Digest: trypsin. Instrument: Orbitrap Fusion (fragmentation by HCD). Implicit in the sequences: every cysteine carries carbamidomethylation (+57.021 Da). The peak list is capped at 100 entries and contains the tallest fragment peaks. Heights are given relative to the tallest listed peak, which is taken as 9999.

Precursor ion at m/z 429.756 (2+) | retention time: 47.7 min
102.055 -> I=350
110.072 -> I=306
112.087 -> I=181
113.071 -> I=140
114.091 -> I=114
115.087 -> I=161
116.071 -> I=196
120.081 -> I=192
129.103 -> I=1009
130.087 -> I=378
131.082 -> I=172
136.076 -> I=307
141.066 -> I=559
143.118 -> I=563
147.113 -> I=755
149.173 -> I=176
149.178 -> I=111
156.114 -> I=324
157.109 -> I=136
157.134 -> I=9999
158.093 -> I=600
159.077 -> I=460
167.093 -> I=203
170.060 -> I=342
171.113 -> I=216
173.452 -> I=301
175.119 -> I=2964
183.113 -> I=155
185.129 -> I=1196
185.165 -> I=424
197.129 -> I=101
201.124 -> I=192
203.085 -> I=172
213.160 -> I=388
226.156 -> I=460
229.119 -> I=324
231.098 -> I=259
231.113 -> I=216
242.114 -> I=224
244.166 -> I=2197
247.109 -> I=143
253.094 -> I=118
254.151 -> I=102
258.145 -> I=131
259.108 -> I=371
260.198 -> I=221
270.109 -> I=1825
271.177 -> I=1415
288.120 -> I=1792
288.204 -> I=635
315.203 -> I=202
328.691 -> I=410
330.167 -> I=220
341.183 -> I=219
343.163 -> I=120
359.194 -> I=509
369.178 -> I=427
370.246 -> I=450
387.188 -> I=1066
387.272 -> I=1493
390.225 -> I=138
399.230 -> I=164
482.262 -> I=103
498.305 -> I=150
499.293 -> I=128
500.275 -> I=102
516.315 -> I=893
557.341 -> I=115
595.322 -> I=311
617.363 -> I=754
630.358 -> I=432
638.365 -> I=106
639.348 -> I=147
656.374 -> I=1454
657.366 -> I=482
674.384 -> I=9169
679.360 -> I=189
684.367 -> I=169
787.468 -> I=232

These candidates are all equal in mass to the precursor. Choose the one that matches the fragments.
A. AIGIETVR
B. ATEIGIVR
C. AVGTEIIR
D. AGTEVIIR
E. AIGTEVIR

Choice E (AIGTEVIR).

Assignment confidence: 99%
Marked peaks:
  102.055 Imm-E
  112.087 Imm-R-NH3
  131.082 internal GT-CO
  141.066 internal GT-H2O
  143.118 internal IG-CO
  157.109 y1-H2O
  157.134 a2
  158.093 y1-NH3
  159.077 internal GT
  171.113 internal IG
  175.119 y1
  185.129 b2
  185.165 internal VI-CO
  201.124 internal EV-CO
  213.160 internal VI
  229.119 internal EV
  231.098 internal TE
  270.109 internal GTE-H2O
  271.177 y2-NH3
  288.120 internal GTE
  288.204 y2
  328.691 y6-H2O(2+)
  330.167 internal TEV
  370.246 y3-NH3
  387.188 internal GTEV
  387.272 y3
  498.305 y4-H2O
  499.293 y4-NH3
  516.315 y4
  617.363 y5
  656.374 y6-H2O
  674.384 y6
  787.468 y7